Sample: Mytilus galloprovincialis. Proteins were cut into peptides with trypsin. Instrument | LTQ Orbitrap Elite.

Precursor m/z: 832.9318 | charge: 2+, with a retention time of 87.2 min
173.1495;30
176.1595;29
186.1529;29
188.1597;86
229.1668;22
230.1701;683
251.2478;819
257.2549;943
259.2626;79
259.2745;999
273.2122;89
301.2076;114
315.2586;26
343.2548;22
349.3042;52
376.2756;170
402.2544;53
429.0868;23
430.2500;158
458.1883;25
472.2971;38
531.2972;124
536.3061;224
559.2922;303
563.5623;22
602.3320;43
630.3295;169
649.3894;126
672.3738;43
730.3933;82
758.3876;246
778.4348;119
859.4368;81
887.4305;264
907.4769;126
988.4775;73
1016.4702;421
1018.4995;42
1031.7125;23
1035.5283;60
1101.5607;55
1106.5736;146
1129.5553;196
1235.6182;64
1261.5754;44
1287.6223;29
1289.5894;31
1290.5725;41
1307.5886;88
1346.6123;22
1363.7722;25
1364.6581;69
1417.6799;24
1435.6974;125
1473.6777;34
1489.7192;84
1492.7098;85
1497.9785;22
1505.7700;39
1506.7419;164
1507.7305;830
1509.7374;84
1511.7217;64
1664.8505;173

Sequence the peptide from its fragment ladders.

The precursor m/z of 832.9318 at charge 2+ translates to a neutral mass of 1663.849 Da.

y-ion ladder, read starting at the C-terminus, from H2O plus a proton (19.018):
y1 376.2756: +357.2578 = K(+229.16)
y2 536.3061: +160.0305 = C(+57.02)
y3 649.3894: +113.0833 = L/I
y4 778.4348: +129.0454 = E
y5 907.4769: +129.0421 = E
y6 1035.5283: +128.0514 = Q
y7 1106.5736: +71.0453 = A
y8 1235.6182: +129.0446 = E
y9 1364.6581: +129.0399 = E
Last y ion to whole peptide (MH+): 300.20 = A with the terminal +229.16

Starting from a proton (1.007), the b series reads from the N-terminus:
b1 301.2076: +300.2003 = A with the terminal +229.16
b2 430.2500: +129.0424 = E
b3 559.2922: +129.0422 = E
b4 630.3295: +71.0373 = A
b5 758.3876: +128.0581 = Q
b6 887.4305: +129.0429 = E
b7 1016.4702: +129.0397 = E
b8 1129.5553: +113.0851 = L/I
b9 1289.5894: +160.0341 = C(+57.02)
Taking water and the last b ion from MH+ leaves 357.26 = K(+229.16)

Peptide match (+229.16)-AEEAQEELC(+57.02)K(+229.16); calc. mass 1663.849 Da. Caveat: nothing in these steps tells L from I.

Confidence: very strong, 99%
Assignments: y1 = 376.2756 | y2 = 536.3061 | y3 = 649.3894 | y4 = 778.4348 | y5 = 907.4769 | y6 = 1035.5283 | y7 = 1106.5736 | y8 = 1235.6182 | y9 = 1364.6581 | b1 = 301.2076 | b2 = 430.2500 | b3 = 559.2922 | b4 = 630.3295 | b5 = 758.3876 | b6 = 887.4305 | b7 = 1016.4702 | b8 = 1129.5553 | b9 = 1289.5894 | y6-NH3 = 1018.4995 | a1 = 273.2122 | a2 = 402.2544 | a3 = 531.2972 | a4 = 602.3320 | a5 = 730.3933 | a6 = 859.4368 | a7 = 988.4775 | a8 = 1101.5607 | prec = 1664.8505 | internal-EEAQ = 458.1883 | intact tag = 230.1701